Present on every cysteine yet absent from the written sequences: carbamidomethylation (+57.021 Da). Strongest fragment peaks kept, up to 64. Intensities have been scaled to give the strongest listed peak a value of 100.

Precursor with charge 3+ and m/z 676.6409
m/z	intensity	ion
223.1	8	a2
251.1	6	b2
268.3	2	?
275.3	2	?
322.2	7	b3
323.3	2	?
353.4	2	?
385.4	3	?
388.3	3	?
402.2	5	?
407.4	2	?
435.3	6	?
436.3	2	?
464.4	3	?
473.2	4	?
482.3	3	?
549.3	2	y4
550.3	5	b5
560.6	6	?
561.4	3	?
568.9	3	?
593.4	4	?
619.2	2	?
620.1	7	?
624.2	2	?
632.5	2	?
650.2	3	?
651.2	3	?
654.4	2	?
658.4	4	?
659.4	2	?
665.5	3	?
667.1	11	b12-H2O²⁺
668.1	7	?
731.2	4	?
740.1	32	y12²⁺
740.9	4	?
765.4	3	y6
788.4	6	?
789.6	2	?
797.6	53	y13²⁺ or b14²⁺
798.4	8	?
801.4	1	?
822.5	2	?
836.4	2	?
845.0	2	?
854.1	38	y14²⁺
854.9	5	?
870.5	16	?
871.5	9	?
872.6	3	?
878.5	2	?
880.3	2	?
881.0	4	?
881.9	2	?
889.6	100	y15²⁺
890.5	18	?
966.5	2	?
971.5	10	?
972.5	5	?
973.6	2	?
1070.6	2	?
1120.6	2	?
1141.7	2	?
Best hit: SYAIDPTYHNTSENPYR
ID confidence: fairly high, 90%
Modified residues: none | Chemical formula: C89H126N24O31 | Theoretical neutral mass: 2026.9021 Da | Precursor error: -0.6 ppm | Bond coverage: 5 of 16 | From protein: Uncharacterized protein (CGI_10024715, K1RFL9) | Organism: Magallana gigas | Precursor neutral mass: 2026.901 Da | Stretches of unproven order: S1-Y2, I4-D5, P6-T11, S12-E13, N14-R17

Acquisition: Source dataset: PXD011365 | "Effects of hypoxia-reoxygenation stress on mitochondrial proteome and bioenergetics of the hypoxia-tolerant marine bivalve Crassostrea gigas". The sample was taken from Magallana gigas. Proteolytic enzyme: trypsin. Low-resolution MS/MS; allow 0.5 m/z on fragment masses.